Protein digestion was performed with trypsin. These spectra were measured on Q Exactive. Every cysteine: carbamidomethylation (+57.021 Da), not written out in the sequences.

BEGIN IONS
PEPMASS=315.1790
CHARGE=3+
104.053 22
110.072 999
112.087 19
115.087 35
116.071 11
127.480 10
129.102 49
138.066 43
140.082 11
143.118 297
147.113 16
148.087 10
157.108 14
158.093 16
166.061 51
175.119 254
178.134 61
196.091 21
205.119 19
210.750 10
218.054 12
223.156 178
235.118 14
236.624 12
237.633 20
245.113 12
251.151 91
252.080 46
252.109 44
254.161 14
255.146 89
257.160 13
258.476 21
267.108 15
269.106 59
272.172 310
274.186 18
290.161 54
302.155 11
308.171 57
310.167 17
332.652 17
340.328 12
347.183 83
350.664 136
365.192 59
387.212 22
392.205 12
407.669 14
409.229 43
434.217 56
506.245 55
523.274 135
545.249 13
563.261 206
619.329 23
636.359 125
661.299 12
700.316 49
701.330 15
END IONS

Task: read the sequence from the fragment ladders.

The neutral mass is 942.515 Da for the 3+ precursor at m/z 315.1790.

We read the y series from the C-terminus, starting from water plus a proton (19.018):
y1 175.119: +156.101 = R
y2 272.172: +97.053 = P
y3 409.229: +137.057 = H
y4 523.274: +114.045 = N
y5 636.359: +113.085 = L/I
Whole peptide (MH+) minus the last y ion: 307.16 = an open gap

That gives [gap 307.16]LNHPR; these steps do not settle the rest. Read L as L or I.

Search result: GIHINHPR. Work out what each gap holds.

307.16 = GIH (calculated 307.164)
Peptide mass: 942.515 Da (calculated).

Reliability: 99%
Peaks accounted for: 110.072 -> imm H, 112.087 -> imm R-NH3, 143.118 -> a2+, 157.108 -> y1-H2O+, 158.093 -> y1-NH3+, 175.119 -> y1+, 205.119 -> y3++, 223.156 -> internal IH-CO, 235.118 -> internal HP, 251.151 -> internal IH, 252.109 -> internal NH, 254.161 -> y2-H2O+, 255.146 -> y2-NH3+, 258.476 -> y6+++, 272.172 -> y2+, 290.161 -> b3-H2O+, 308.171 -> b3+, 310.167 -> y5-NH3++, 365.192 -> internal HIN, 387.212 -> y6++, 392.205 -> y3-NH3+, 409.229 -> y3+, 506.245 -> y4-NH3+, 523.274 -> y4+, 619.329 -> y5-NH3+, 636.359 -> y5+